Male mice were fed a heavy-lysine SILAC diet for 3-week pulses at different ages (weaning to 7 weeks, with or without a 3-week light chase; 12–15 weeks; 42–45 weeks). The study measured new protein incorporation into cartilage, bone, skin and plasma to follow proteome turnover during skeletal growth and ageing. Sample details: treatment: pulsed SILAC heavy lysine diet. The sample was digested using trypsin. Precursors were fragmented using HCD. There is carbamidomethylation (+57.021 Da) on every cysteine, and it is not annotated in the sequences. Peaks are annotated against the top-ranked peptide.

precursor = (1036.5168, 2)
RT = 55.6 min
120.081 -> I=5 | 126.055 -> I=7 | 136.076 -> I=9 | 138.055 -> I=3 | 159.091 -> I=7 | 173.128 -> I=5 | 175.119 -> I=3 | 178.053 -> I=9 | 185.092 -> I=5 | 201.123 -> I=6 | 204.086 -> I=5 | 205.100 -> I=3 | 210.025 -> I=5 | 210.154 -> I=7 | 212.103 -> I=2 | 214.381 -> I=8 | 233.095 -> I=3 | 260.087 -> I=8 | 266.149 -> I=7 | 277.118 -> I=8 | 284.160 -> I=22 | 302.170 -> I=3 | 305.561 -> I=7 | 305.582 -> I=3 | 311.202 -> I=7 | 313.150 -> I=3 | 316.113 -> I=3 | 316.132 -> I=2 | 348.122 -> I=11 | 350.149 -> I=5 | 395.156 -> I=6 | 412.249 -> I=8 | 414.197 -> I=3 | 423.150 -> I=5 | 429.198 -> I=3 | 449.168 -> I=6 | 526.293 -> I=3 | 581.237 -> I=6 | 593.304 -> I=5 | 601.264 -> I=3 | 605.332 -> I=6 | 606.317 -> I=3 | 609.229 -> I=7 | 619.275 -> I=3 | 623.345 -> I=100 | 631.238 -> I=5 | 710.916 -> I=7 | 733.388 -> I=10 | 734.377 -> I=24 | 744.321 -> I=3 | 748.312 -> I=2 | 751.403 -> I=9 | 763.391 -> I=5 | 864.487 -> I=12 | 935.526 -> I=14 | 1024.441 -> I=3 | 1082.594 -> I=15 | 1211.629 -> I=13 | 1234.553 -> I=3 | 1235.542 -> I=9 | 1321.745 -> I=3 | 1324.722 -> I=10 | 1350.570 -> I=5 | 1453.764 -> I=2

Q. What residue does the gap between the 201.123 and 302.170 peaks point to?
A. The two peaks differ by 101.047; this matches threonine (T), residue mass 101.048.

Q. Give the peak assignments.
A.
y2	210.15
y3	311.20
y4	412.25
y5	526.29
y6	623.35
y7	751.40
y8	864.49
y9	935.53
y10	1082.59
y11	1211.63
y11^2	606.32
y12	1324.72
y13	1453.76
b2	201.12
b3	302.17
b6	619.28
b7	748.31
y6-18	605.33
y7-18	733.39
y7-17	734.38
b3-18	284.16
b6-18	601.26
a2	173.13
int TM-28	205.10
int PN	212.10
int TM	233.10
int EF	277.12
int PNT	313.15
int DAE	316.11
int TMD	348.12
int PNTT	414.20
int DAEL	429.20
int TTMD	449.17
imm F	120.08

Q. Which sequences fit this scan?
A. VTTMDAELEFAIQPNTTGK[+6.0201] (99%)